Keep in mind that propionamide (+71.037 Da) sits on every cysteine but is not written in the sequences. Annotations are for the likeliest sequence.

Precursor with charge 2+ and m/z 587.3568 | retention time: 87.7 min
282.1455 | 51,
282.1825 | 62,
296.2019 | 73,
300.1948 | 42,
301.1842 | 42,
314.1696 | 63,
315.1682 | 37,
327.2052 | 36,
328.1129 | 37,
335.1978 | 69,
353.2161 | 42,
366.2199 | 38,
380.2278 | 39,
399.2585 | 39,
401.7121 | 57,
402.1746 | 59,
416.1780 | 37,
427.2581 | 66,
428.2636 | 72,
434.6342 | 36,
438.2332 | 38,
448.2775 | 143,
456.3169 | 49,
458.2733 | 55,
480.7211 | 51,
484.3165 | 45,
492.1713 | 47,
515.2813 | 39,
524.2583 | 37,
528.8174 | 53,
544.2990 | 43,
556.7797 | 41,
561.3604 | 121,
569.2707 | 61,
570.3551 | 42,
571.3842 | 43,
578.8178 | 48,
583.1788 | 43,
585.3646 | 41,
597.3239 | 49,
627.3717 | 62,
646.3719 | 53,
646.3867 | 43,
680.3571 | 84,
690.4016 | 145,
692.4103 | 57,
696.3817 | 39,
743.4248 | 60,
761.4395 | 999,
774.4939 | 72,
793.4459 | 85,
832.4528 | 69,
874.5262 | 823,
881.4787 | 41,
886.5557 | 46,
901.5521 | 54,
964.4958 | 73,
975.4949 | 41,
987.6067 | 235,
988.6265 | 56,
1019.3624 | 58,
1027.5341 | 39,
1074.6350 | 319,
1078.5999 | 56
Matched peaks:
b3-H2O+	282.1825
b3+	300.1948
int(IAE)	314.1696
y3+	335.1978
int(IIAE)	427.2581
y4+	448.2775
a5+	456.3169
b5+	484.3165
y10-H2O++	528.8174
y5+	561.3604
y6+	690.4016
y7-H2O+	743.4248
y7+	761.4395
y8+	874.5262
y9+	987.6067
y10+	1074.6350
Potential peptides:
1. VSIIAELLSTK: 99%
PTMs: none | Molecular formula: C53H96N12O17 | Calculated mass: 1172.7016 Da | Mass error: -2.2 ppm | Explained intensity: 58% | Cleavages seen: 8 of 10 | Protein: Unconventional myosin-Id (MYO1D, O94832) | Residues: 297-307 | Taxon: Homo sapiens | Observed mass: 1172.699 Da | Stretches of unproven order: S9-K11

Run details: The sample originates from Homo sapiens. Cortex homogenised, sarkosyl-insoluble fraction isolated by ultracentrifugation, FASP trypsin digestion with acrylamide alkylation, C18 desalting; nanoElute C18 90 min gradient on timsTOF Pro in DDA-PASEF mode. Sample conditions: material: cerebral cortex; clinical group: chronic traumatic encephalopathy; extract: sarkosyl-insoluble fraction. The digestion used trypsin. These spectra were measured on timsTOF Pro.